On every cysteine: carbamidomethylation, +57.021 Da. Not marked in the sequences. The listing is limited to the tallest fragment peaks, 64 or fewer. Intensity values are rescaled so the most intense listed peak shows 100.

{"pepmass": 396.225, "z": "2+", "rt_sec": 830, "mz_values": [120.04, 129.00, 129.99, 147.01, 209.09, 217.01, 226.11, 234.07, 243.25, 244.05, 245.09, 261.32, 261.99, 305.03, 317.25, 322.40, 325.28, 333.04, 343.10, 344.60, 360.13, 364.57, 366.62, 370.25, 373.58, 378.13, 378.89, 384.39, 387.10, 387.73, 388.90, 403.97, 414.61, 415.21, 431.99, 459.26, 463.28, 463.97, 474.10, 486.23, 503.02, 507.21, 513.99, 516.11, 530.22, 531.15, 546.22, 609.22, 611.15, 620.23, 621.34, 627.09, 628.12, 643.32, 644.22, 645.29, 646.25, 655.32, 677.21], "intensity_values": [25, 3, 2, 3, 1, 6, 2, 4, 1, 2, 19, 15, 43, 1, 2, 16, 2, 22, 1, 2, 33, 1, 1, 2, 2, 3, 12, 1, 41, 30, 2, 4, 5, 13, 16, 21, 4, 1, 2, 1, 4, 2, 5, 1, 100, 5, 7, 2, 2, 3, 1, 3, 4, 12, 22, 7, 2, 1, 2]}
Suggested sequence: FNAVVNK [high, 99%]
Mods: none | Formula: C36H58N10O10 | Theoretical neutral mass: 790.4337 Da | Share of listed intensity explained: 61% | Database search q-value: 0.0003 | Protein match: Protein translocase subunit SecA (secA, B2UPV6)
Marked peaks:
- y5, 530.22
- b2, 261.99
- prec-H2O²⁺, 387.10
- y3, 360.13
- y6, 644.22
- b3, 333.04
- y4, 459.26
- b2-NH3, 245.09
- b4, 431.99
- b5, 531.15
- b6-NH3, 628.12
- a2, 234.07
- y1, 147.01
- y1-H2O, 129.00

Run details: Sample organism: Akkermansia muciniphila ATCC BAA-835. Recorded for this sample: strain: Muc T (ATCC BAA-835); material: cells; genotype: wild type; medium: basal medium with 0.5% purified mucin; time: 15 h. Digest: trypsin. Acquisition: CID on LTQ Orbitrap. Fragment masses are of low resolution, good to about 0.5 m/z.